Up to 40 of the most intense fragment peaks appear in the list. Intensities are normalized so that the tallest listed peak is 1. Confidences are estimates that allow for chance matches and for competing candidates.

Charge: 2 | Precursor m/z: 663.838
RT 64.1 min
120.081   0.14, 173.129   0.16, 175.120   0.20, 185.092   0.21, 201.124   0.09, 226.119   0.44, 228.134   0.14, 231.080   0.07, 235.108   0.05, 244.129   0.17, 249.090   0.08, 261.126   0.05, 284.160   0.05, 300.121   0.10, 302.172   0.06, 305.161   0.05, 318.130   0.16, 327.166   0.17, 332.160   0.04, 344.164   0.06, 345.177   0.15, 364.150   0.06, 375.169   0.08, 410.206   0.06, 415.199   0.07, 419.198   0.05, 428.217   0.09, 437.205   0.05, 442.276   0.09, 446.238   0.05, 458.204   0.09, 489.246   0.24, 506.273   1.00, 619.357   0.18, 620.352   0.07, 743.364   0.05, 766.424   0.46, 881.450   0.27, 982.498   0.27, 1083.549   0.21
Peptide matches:
  [+43.0058]-SITTDFIPSFR	secure
Theoretical neutral mass: 1325.6616 Da
Share of listed intensity explained: 77%
Source protein: Complement C3 (C3, P01024)
Location: 520-530
Taxon: Homo sapiens
Neutral mass: 1325.661 Da
Stretches of unproven order: S1-I2, P8-F10
Interpreted peaks: 120.081 = F immonium, 175.120 = y1, 185.092 = internal PS, 226.119 = b2-H2O, 235.108 = internal SF, 244.129 = b2, 300.121 = internal TTD-H2O, 305.161 = y2-NH3, 318.130 = internal TTD, 327.166 = b3-H2O, 332.160 = internal PSF, 345.177 = b3, 364.150 = internal TDF, 428.217 = b4-H2O, 489.246 = y4-NH3, 506.273 = y4, 619.357 = y5, 766.424 = y6, 881.450 = y7, 982.498 = y8, 1083.549 = y9

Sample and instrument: The material is from Homo sapiens. Experimental condition: material: lung tissue; clinical group: lung squamous cell carcinoma tumor; method: label-free LC-MS/MS, Q Exactive, basic reversed-phase fractionation; fraction: bRPLC fraction 06. Fragmentation was done with HCD.